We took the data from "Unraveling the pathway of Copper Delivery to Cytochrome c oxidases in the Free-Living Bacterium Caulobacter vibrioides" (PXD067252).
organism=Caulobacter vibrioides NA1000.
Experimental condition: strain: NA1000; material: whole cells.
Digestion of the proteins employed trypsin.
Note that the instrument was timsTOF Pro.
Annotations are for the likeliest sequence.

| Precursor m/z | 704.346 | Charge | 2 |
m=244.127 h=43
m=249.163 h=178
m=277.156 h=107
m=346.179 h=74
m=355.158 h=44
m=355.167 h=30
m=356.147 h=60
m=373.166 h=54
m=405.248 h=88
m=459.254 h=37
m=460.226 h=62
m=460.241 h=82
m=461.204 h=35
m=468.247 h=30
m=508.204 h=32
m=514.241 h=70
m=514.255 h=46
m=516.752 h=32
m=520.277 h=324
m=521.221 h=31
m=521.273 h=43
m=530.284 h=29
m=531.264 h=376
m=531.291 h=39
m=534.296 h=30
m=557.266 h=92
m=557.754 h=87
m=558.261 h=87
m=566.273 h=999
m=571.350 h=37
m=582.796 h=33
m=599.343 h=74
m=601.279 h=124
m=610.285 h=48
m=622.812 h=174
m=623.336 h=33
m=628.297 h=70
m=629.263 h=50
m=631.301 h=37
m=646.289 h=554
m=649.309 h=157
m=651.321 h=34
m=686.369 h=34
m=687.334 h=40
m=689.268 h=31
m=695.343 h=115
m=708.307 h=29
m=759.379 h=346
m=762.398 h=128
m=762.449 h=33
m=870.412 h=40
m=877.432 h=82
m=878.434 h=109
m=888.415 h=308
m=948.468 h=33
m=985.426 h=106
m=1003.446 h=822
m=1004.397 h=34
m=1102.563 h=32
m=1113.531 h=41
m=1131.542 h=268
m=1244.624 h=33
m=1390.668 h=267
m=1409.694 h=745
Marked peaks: y3 +GNR = 346.179, y4 +N = 460.226, y5 +A = 531.264, y6 +D = 646.289, y7 +L = 759.379, y8 +E = 888.415, y9 +D = 1003.446, y10 +K = 1131.542, y10++ = 566.273, y11 +L = 1244.624, y11++ = 622.812, b2 +YL = 277.156, b3 +K = 405.248, b4 +D = 520.277, b6 +EL = 762.398, b7 +D = 877.432, b8 +A = 948.468, y5-NH3 = 514.241, y6-NH3 = 629.263, y8-H2O = 870.412, y9-H2O = 985.426, y10-H2O = 1113.531, y10-H2O++ = 557.266, y10-NH3++ = 557.754, b5-H2O = 631.301, a2 = 249.163, precursor-H2O++ = 695.343, internal KD = 244.127, y10-NH3++ isotope = 558.261
Best hit: YLKDELDANGNR, very high, 99%
Modified residues: none
Monoisotopic mass: 1406.6790 Da
Share of listed intensity explained: 69%
Backbone bonds with an ion: 9 of 11
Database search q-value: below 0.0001
Taxon: Caulobacter vibrioides
Residues whose order the peaks leave open: G10-R12